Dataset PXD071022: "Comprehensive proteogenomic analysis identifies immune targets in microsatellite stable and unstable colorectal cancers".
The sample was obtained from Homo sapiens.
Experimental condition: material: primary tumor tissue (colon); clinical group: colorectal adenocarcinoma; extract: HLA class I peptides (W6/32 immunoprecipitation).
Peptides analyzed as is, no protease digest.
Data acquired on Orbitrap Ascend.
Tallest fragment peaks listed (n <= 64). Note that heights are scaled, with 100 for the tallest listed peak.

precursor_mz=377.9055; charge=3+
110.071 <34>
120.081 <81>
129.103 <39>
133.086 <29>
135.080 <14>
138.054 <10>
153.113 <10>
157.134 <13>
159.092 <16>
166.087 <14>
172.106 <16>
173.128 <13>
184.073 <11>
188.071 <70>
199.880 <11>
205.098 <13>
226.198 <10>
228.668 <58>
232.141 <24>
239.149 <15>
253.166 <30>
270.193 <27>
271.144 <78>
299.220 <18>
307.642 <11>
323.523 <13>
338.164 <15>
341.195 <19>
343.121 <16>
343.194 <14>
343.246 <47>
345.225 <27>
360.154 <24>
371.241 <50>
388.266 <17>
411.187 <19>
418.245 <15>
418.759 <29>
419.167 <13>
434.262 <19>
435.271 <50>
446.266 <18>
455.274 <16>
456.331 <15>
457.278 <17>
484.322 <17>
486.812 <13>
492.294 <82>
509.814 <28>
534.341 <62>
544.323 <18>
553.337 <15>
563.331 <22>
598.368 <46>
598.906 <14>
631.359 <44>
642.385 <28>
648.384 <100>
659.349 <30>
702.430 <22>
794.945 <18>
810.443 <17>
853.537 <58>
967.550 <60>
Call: IRTINVRFL, probability 0.99
Modifications: none
Molecular formula: C52H90N16O12
Mass error: +2.0 ppm
Protein match: ATP-dependent translocase ABCB1 (ABCB1, P08183)
Organism: Homo sapiens
Neutral mass: 1130.695 Da
Peaks accounted for:
- imm. F, 120.081
- b2-17, 253.166
- b2, 270.193
- a3, 343.246
- b3, 371.241
- y3-17, 418.245
- b7-17^2, 418.759
- y3, 435.271
- a4, 456.331
- b4, 484.322
- b8-17^2, 492.294
- y8^2, 509.814
- y4, 534.341
- b5, 598.368
- y5-17, 631.359
- y5, 648.384
- b7, 853.537